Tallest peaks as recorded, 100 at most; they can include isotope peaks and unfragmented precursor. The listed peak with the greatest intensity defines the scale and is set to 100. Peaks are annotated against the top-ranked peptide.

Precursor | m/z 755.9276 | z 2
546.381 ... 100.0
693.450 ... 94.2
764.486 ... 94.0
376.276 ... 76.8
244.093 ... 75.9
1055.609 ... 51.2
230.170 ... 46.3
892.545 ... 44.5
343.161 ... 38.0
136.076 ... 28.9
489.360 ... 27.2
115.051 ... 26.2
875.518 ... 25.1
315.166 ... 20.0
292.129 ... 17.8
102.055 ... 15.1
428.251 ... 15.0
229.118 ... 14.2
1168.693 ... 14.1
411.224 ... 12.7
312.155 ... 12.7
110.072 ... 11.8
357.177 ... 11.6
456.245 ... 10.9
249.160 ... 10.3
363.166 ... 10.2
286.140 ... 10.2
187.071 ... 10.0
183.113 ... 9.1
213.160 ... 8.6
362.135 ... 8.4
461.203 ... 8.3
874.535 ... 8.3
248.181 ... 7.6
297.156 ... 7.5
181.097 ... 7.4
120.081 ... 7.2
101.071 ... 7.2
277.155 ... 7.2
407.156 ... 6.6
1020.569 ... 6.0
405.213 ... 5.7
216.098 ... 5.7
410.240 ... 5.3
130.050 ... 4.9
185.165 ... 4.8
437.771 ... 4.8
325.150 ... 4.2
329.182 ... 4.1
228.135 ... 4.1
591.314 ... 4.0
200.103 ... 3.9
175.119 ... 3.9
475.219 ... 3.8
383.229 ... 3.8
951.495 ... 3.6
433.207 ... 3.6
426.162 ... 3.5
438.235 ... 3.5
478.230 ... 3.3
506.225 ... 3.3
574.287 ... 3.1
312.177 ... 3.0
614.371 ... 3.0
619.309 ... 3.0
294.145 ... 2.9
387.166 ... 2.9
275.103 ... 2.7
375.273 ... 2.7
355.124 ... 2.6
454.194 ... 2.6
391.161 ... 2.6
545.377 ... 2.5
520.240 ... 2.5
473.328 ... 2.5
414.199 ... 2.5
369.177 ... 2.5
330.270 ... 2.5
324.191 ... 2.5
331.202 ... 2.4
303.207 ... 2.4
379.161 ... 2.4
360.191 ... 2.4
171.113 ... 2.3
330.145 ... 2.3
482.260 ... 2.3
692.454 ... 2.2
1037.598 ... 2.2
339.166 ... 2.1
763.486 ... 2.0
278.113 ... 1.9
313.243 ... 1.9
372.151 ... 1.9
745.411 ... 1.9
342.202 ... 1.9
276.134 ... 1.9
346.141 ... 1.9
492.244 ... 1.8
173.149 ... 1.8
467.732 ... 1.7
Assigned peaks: y1 376.276 | y2 489.360 | y3 546.381 | y4 693.450 | y5 764.486 | y6 892.545 | y7 1055.609 | y8 1168.693 | b2 115.051 | b3 244.093 | b4 343.161 | b5 456.245 | b6 619.309 | y6-NH3 875.518 | b4-H2O 325.150 | b5-H2O 438.235 | a3 216.098 | a4 315.166 | a5 428.251 | a6 591.314 | internal GL 171.113 | internal VL-CO 185.165 | internal GE 187.071 | internal QA 200.103 | internal VL 213.160 | internal EV 229.118 | internal LY-CO 249.160 | internal AFG 276.134 | internal LY 277.155 | internal GEV 286.140 | internal YQ 292.129 | internal EVL-H2O 324.191 | internal EVL 342.202 | internal YQA 363.166 | internal LYQ 405.213 | Imm-Q 101.071 | Imm-E 102.055 | Imm-F 120.081 | Imm-Y 136.076 | whole tag 230.170
Suggested sequence: GGEVLYQAFGLK(+229.16)
P(correct): 99%
Alternative assignments: -
Elemental formula: C68[13C]4H112N15[15N]O19 | Calculated monoisotopic mass: 1509.8394 Da | Mass error: +0.8 ppm | Explained intensity: 79% | Backbone bonds with an ion: 10 of 11 | Measured neutral mass: 1509.841 Da

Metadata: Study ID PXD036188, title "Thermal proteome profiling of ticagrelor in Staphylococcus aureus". Sample from Staphylococcus aureus. Conditions of this sample: tmt mix: ticagrelor doses and temperatures (2D thermal proteome profiling). The sample was digested using trypsin. Instrument used: Q Exactive.